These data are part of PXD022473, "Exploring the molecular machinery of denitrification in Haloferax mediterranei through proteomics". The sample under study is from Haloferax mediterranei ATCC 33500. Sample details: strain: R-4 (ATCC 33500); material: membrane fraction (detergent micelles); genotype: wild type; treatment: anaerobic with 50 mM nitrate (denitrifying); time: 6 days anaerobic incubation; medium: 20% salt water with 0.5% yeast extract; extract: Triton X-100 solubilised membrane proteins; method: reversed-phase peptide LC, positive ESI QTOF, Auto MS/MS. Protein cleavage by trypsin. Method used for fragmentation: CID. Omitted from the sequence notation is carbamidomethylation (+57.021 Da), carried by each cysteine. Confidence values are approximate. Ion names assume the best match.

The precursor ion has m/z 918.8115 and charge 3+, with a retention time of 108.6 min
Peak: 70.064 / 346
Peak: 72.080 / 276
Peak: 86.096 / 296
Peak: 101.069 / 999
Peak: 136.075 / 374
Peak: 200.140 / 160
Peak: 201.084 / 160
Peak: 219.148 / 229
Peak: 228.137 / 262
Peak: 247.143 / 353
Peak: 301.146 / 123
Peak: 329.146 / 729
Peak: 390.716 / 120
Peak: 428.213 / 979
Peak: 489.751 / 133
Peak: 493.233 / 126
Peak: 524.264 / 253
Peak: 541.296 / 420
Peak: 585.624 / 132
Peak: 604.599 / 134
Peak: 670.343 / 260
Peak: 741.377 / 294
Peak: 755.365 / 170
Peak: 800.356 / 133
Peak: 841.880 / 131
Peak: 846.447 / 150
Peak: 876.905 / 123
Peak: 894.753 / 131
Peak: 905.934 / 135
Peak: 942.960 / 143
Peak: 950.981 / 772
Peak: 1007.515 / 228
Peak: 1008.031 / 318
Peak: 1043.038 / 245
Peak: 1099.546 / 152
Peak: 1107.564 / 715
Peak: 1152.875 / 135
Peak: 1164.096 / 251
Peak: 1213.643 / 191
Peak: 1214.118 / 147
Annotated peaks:
mz,ion
72.080,V immonium
86.096,L/I immonium
101.069,Q immonium
136.075,Y immonium
201.084,b2
301.146,a3
329.146,b3
428.213,b4
524.264,b5-17
541.296,b5
670.343,b6
741.377,b7
950.981,y16^2
1007.515,y17^2
1043.038,y18^2
1107.564,y19^2
1164.096,y20^2
1213.643,y21^2
Suggested sequence: AEQVIEALNTDLADAYVLYHQLHK
Confidence: strong, 90%
Mods: none
Elemental formula: C124H192N32O39
Calculated mass: 2753.4024 Da
Precursor mass error: +3.7 ppm
Explained intensity: 66%
Cleavages seen: 7 of 23
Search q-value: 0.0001
Protein match: DNA polymerase III subunit beta (dps, I3R581)
Location: 26-49
Measured neutral mass: 2753.413 Da
Stretches of unproven order: A1-E2, N9-K24